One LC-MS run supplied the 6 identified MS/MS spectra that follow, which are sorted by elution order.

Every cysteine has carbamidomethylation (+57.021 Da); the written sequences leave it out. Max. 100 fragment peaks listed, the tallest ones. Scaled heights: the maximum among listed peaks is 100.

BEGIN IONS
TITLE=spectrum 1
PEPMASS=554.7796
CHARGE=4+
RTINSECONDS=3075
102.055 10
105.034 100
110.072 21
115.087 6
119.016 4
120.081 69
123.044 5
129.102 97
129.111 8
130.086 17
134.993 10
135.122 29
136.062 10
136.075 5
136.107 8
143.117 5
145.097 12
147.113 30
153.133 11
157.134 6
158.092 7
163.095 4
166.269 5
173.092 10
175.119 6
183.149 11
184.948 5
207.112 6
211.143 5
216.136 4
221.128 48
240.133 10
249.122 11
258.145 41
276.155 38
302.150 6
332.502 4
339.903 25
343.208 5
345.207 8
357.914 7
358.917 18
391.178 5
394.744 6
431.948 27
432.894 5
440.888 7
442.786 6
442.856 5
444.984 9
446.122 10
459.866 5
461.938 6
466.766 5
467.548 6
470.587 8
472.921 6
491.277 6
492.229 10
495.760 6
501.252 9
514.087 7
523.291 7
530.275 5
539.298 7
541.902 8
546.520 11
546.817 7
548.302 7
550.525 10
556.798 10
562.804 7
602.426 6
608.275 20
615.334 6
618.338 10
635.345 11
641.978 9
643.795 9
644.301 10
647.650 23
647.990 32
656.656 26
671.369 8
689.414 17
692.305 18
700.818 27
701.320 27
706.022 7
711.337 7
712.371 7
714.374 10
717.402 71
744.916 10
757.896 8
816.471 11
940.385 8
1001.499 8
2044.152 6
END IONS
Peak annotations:
m/z 147.113: y1
m/z 276.155: y2
m/z 391.178: y3
m/z 492.229: y4
m/z 608.275: y10(2+)
m/z 643.795: y11(2+)
m/z 700.818: y12(2+)
m/z 467.548: y12(3+)
m/z 656.656: y18(3+)
m/z 249.122: b2
m/z 618.338: b6
m/z 717.402: b7
m/z 816.471: b8
m/z 647.650: b18(3+)
m/z 129.102: y1-18
m/z 130.086: y1-17
m/z 258.145: y2-18
m/z 692.305: y12-17(2+)
m/z 221.128: a2
m/z 550.525: parent-17(4+)
m/z 102.055: imm E
m/z 110.072: imm H
m/z 120.081: imm F
m/z 644.301: y11(2+) isotope
m/z 647.990: b18(3+) isotope
m/z 701.320: y12(2+) isotope
Top candidate: TFVRGGVVNAAKEEHETDEK
Assignment confidence: near certain, 99%

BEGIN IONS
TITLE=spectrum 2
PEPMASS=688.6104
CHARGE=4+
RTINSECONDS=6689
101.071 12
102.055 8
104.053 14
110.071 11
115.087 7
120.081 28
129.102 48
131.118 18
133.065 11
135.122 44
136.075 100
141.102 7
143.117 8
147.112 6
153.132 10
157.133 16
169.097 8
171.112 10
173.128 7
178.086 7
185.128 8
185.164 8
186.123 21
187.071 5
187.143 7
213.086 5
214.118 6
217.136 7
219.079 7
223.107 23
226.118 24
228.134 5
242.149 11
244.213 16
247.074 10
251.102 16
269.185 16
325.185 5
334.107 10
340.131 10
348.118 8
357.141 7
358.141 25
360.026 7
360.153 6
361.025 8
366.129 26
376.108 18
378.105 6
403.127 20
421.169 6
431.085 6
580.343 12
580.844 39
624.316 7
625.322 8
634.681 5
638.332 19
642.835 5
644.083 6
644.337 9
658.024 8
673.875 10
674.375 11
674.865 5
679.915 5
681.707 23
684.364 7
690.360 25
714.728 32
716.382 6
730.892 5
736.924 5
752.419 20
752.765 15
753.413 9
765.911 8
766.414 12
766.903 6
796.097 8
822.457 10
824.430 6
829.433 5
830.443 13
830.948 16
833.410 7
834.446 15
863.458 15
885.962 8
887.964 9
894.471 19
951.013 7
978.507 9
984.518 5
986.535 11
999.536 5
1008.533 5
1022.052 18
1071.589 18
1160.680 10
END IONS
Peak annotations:
m/z 147.112: y1
m/z 830.443: y15(2+)
m/z 894.471: y16(2+)
m/z 951.013: y17(2+)
m/z 986.535: y18(2+)
m/z 658.024: y18(3+)
m/z 1022.052: y19(2+)
m/z 681.707: y19(3+)
m/z 1071.589: y20(2+)
m/z 714.728: y20(3+)
m/z 752.419: y21(3+)
m/z 796.097: y22(3+)
m/z 834.446: y23(3+)
m/z 863.458: y24(3+)
m/z 251.102: b2
m/z 366.129: b3
m/z 129.102: y1-18
m/z 885.962: y16-17(2+)
m/z 348.118: b3-18
m/z 223.107: a2
m/z 242.149: int(VAA)
m/z 334.107: int(SDM)
m/z 101.071: imm Q
m/z 102.055: imm E
m/z 104.053: imm M
m/z 136.075: imm Y
m/z 830.948: y15(2+) isotope
Top candidate: YSDMIVAAIQAEKNRAGSSRQSIQK
Assignment confidence: very likely, 90%

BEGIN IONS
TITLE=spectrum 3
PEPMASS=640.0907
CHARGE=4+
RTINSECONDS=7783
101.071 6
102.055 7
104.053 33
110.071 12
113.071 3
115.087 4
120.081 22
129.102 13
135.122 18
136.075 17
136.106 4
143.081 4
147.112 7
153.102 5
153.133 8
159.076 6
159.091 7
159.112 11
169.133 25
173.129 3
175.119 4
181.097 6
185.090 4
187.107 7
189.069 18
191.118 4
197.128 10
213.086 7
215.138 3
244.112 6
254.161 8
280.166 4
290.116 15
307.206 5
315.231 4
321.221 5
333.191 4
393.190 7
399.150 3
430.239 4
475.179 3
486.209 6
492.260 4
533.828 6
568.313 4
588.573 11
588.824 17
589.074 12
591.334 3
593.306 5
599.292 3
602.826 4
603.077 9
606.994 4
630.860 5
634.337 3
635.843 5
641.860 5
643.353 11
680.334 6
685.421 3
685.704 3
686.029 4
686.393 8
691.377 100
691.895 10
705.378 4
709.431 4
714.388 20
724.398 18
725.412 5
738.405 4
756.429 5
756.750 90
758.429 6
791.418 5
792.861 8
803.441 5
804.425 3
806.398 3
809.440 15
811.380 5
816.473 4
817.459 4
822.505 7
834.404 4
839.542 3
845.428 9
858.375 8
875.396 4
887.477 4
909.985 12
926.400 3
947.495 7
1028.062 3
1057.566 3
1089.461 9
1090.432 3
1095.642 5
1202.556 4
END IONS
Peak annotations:
m/z 175.119: y1
m/z 909.985: y17(2+)
m/z 606.994: y17(3+)
m/z 724.398: y20(3+)
m/z 756.750: y21(3+)
m/z 809.440: y23(3+)
m/z 189.069: b2
m/z 290.116: b3
m/z 254.161: y2-18
m/z 804.425: y15-17(2+)
m/z 101.071: imm Q
m/z 104.053: imm M
Top candidate: MGTPVPRPPQDMGQIGVRTPLGPR
Assignment confidence: very likely, 90%
Likely interfering peptide: RTATVGGAMMGSTHIYDMSTVMSR, 4+, precursor 640.80. Ions: y3 393.190, b4 430.239, y4 492.260, y5 593.306, b7 643.353, y6 680.334, b8 714.388, y7 811.380, b9 845.428, y8 926.400, y10 1202.556

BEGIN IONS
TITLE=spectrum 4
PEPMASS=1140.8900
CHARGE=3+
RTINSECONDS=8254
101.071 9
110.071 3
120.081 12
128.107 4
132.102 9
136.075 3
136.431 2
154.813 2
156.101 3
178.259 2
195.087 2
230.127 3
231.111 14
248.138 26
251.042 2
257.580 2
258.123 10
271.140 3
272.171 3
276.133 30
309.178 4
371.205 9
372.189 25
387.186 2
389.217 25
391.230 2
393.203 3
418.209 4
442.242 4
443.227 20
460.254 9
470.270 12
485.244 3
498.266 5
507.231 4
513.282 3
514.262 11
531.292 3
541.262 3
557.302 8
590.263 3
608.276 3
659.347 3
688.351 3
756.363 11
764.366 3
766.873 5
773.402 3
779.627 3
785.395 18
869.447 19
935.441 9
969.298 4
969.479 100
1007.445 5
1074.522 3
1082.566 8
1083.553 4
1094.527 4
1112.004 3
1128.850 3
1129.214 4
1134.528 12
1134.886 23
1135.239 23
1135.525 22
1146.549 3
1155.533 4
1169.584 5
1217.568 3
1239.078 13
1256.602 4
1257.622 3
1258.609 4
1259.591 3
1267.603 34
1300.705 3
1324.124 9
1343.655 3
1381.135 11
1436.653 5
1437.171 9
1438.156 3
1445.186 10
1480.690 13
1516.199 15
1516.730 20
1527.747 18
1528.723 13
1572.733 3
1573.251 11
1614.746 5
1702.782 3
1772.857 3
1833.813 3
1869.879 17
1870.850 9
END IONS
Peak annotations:
m/z 272.171: y2
m/z 470.270: y4
m/z 557.302: y5
m/z 688.351: y6
m/z 785.395: y7
m/z 393.203: y7(2+)
m/z 969.479: y9
m/z 485.244: y9(2+)
m/z 1082.566: y10
m/z 1169.584: y11
m/z 1343.655: y13
m/z 1527.747: y15
m/z 764.366: y15(2+)
m/z 1772.857: y18
m/z 1869.879: y19
m/z 935.441: y19(2+)
m/z 1239.078: y26(2+)
m/z 1267.603: y27(2+)
m/z 1324.124: y28(2+)
m/z 1445.186: y30(2+)
m/z 1480.690: y31(2+)
m/z 276.133: b2
m/z 389.217: b3
m/z 460.254: b4
m/z 531.292: b5
m/z 659.347: b6
m/z 773.402: b7
m/z 1074.522: y22-17(2+)
m/z 1146.549: y24-17(2+)
m/z 1258.609: y27-18(2+)
m/z 1436.653: y30-17(2+)
m/z 258.123: b2-18
m/z 371.205: b3-18
m/z 372.189: b3-17
m/z 442.242: b4-18
m/z 443.227: b4-17
m/z 513.282: b5-18
m/z 514.262: b5-17
m/z 756.363: b7-17
m/z 869.447: b8-17
m/z 766.873: b16-18(2+)
m/z 1217.568: b26-17(2+)
m/z 1614.746: b34-17(2+)
m/z 101.071: a1
m/z 248.138: a2
m/z 1134.886: parent-17(3+)
m/z 195.087: int(GH)
m/z 271.140: int(AAQ)
m/z 507.231: int(PASGHG)
m/z 110.071: imm H
m/z 120.081: imm F
Top candidate: QFIAAQNLGPASGHGTPASSPSSSSLPSPMSPTPR picked at isotope +1
Assignment confidence: very likely, 90%

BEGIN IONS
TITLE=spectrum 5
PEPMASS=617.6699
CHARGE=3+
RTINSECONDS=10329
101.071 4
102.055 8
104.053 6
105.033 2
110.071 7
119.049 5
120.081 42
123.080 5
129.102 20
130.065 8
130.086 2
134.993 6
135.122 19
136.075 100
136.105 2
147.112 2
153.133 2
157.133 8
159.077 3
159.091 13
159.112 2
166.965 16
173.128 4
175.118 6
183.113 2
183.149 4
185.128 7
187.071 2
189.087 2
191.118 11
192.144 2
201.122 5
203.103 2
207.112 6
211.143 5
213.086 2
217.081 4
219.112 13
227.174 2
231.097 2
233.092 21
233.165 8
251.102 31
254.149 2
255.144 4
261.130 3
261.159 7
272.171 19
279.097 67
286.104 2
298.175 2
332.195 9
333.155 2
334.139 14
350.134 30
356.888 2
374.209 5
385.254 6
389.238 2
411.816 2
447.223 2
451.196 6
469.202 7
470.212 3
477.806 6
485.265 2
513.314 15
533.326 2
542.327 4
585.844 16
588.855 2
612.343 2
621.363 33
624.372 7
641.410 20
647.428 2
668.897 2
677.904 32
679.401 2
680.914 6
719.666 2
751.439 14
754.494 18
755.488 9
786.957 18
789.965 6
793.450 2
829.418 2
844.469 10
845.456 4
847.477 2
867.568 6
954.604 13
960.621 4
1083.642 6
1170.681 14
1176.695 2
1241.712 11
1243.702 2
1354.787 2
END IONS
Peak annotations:
m/z 175.118: y1
m/z 272.171: y2
m/z 385.254: y3
m/z 513.314: y4
m/z 641.410: y5
m/z 754.494: y6
m/z 867.568: y7
m/z 954.604: y8
m/z 477.806: y8(2+)
m/z 1083.642: y9
m/z 542.327: y9(2+)
m/z 1170.681: y10
m/z 585.844: y10(2+)
m/z 1241.712: y11
m/z 621.363: y11(2+)
m/z 1354.787: y12
m/z 677.904: y12(2+)
m/z 751.439: y13(2+)
m/z 786.957: y14(2+)
m/z 844.469: y15(2+)
m/z 279.097: b2
m/z 350.134: b3
m/z 255.144: y2-17
m/z 533.326: y9-18(2+)
m/z 668.897: y12-18(2+)
m/z 251.102: a2
m/z 157.133: int(LA-28)
m/z 159.077: int(AS)
m/z 173.128: int(SL-28)
m/z 183.113: int(SL-18)
m/z 183.149: int(IP-28)
m/z 185.128: int(LA)
m/z 187.071: int(DA)
m/z 189.087: int(SE-28)
m/z 191.118: int(AF-28)
m/z 201.122: int(SL)
m/z 211.143: int(IP)
m/z 217.081: int(SE)
m/z 219.112: int(AF)
m/z 227.174: int(LI)
m/z 233.165: int(FL-28)
m/z 261.159: int(FL)
m/z 332.195: int(AFL)
m/z 334.139: int(DAF)
m/z 447.223: int(DAFL)
m/z 101.071: imm Q
m/z 102.055: imm E
m/z 120.081: imm F
m/z 136.075: imm Y
Top candidate: YDAFLASESLIKQIPR
Assignment confidence: near certain, 99%

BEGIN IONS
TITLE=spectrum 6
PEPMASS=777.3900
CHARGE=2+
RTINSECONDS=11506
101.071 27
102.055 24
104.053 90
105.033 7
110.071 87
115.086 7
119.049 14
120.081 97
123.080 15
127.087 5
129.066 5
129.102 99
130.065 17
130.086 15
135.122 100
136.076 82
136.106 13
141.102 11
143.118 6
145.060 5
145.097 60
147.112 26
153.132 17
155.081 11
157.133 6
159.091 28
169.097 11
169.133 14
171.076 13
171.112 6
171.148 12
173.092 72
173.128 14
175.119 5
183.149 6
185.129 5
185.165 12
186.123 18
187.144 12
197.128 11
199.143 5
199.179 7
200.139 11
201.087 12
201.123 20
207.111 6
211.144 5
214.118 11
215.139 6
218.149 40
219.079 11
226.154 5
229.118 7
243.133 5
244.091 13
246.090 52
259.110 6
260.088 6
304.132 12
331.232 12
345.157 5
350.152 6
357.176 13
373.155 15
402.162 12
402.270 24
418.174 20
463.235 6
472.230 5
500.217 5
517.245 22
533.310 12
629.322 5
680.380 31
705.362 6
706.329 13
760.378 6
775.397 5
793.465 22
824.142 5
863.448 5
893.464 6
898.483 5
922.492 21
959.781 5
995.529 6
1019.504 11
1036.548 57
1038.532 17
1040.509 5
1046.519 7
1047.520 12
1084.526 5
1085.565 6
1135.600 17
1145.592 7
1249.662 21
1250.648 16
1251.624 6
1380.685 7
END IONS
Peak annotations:
m/z 147.112: y1
m/z 218.149: y2
m/z 331.232: y3
m/z 402.270: y4
m/z 533.310: y5
m/z 680.380: y6
m/z 793.465: y7
m/z 922.492: y8
m/z 1036.548: y9
m/z 1135.600: y10
m/z 1249.662: y11
m/z 1380.685: y12
m/z 173.092: b2
m/z 304.132: b3
m/z 418.174: b4
m/z 517.245: b5
m/z 129.102: y1-18
m/z 130.086: y1-17
m/z 200.139: y2-18
m/z 201.123: y2-17
m/z 1019.504: y9-17
m/z 155.081: b2-18
m/z 500.217: b5-17
m/z 145.097: a2
m/z 345.157: int(MNV)
m/z 350.152: int(FMA)
m/z 357.176: int(NEI)
m/z 463.235: int(IFMA)
m/z 102.055: imm E
m/z 104.053: imm M
m/z 120.081: imm F
Top candidate: TAMNVNEIFMAIAK picked at isotope +1
Assignment confidence: very likely, 90%

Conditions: Species sampled: Homo sapiens. Proteomic profiling of the brain-metastatic breast cancer cell line 231-BR, looking for biomarkers and therapeutic targets of brain metastasis. The runs appear to be fractions or samples (S1-S4) with replicate injections. The peptides result from digestion with trypsin. Fragmented using HCD.